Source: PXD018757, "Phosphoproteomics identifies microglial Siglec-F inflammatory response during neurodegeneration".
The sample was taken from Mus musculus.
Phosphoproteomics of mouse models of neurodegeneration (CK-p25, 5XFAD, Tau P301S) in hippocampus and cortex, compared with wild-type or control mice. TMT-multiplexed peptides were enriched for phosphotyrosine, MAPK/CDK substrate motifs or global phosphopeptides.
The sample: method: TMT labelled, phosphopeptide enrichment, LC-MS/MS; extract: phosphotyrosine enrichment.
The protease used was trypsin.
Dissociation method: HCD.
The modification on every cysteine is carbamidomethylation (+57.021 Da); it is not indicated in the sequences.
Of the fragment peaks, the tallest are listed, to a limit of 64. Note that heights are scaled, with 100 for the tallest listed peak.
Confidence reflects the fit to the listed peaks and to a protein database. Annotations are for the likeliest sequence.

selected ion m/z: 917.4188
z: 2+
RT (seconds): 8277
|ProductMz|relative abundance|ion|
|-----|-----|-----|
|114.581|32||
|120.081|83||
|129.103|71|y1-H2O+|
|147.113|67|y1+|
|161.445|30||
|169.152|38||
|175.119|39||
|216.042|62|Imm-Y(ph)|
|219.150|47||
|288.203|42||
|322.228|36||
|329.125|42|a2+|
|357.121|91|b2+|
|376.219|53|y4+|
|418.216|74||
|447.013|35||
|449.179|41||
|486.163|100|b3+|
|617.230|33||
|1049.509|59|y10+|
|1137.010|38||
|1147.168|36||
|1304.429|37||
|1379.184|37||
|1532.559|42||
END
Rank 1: LY[Phospho]EWISIDKDDTGAK
How sure: probable, 90%
Mods: phosphorylation on Y2
Formula: C79H121N18O30P
Theoretical neutral mass: 1832.8234 Da
Source protein: Phosphatidylinositol 3,4,5-trisphosphate 5-phosphatase 2 (Inppl1, Q6P549)
Location: 886-900
Precursor neutral mass: 1832.823 Da